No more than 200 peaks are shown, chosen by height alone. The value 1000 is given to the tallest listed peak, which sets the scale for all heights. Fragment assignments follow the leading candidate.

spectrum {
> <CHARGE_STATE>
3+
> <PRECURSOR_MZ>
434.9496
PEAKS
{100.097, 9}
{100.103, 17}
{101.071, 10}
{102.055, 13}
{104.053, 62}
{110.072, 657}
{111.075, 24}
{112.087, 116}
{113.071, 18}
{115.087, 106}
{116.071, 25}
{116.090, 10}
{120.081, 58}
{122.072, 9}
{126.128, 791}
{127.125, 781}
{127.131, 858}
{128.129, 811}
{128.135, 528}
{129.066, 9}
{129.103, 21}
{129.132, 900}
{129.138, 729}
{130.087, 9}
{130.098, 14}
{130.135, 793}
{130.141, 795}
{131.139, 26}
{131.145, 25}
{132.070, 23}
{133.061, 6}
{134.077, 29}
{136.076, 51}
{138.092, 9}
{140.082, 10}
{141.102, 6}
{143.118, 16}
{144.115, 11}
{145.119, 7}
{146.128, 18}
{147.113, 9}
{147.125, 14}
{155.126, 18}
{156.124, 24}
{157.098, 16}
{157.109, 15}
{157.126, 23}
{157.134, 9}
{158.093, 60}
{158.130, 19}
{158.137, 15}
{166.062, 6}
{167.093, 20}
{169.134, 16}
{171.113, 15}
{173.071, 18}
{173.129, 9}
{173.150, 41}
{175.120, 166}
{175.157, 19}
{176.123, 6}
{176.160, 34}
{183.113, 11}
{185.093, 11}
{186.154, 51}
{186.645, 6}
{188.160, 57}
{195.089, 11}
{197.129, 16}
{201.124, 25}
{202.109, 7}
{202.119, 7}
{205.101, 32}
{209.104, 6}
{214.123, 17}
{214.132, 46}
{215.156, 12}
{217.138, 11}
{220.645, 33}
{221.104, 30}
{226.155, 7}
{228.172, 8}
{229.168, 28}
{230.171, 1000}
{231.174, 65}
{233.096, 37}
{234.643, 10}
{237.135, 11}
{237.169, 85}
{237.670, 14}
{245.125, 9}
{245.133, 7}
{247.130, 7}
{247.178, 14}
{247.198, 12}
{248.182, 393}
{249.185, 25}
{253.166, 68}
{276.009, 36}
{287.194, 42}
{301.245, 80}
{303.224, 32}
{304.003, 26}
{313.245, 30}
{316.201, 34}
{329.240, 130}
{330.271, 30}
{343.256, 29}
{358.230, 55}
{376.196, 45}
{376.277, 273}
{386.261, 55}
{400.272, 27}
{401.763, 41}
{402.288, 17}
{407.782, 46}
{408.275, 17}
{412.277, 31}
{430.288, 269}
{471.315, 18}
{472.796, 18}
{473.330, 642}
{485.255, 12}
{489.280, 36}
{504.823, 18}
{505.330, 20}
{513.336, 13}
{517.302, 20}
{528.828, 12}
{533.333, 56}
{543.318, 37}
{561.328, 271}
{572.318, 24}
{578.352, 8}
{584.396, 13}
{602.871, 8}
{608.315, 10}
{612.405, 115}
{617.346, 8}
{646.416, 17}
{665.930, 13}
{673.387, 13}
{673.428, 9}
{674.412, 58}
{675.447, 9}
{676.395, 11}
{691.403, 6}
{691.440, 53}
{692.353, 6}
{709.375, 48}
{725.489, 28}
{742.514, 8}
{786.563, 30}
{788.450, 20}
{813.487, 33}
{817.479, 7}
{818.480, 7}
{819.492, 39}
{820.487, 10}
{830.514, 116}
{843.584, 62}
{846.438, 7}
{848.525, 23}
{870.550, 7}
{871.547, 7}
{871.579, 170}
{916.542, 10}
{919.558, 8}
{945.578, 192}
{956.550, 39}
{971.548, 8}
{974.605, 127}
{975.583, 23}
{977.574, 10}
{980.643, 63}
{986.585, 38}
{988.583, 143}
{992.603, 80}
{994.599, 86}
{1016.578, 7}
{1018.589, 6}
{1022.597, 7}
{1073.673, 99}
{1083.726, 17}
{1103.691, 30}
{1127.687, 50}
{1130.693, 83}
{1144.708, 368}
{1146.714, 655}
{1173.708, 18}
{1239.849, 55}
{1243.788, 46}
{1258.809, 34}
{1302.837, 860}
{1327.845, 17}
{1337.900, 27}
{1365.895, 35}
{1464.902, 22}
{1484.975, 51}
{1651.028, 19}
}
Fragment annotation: 104.053 -> immonium M, 112.087 -> immonium R-NH3, 126.128 -> reporter ion, 127.125 -> reporter ion, 127.131 -> reporter ion, 128.129 -> reporter ion, 128.135 -> reporter ion, 129.132 -> reporter ion, 129.138 -> reporter ion, 130.135 -> reporter ion, 130.141 -> reporter ion, 131.139 -> reporter ion, 131.145 -> reporter ion, 230.171 -> intact tag, 231.174 -> intact tag M+1, 237.169 -> y2^2+, 237.670 -> y2^2+ M+1, 301.245 -> a1, 329.240 -> b1, 376.277 -> y1, 402.288 -> a2, 412.277 -> b2-H2O, 430.288 -> b2, 473.330 -> y2, 533.333 -> a3, 543.318 -> b3-H2O, 561.328 -> b3, 612.405 -> y3-NH3, 646.416 -> a4, 674.412 -> b4, 725.489 -> y4-NH3, 742.514 -> y4, 813.487 -> b5-NH3, 830.514 -> b5, 974.605 -> y6, 1302.837 -> precursor
Top candidate: (tmt)-VTMLRPK(tmt)
Probability correct: 99%
Also possible: none close
Calculated mass: 1301.8259 Da | Intensity explained: 64% | Bond coverage: 6 of 6 | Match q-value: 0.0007 | Neutral mass: 1301.827 Da

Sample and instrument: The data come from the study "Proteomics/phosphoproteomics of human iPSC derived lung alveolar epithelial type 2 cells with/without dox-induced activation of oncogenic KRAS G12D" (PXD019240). organism=Homo sapiens. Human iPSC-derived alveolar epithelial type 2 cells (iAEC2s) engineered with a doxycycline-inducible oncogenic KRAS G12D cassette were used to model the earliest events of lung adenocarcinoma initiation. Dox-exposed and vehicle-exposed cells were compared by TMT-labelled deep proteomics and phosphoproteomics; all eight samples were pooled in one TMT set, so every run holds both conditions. The proteins were cleaved with trypsin. Tandem mass spectra were obtained on Q Exactive HF-X. Note that fragments of known charge are reported as if singly charged.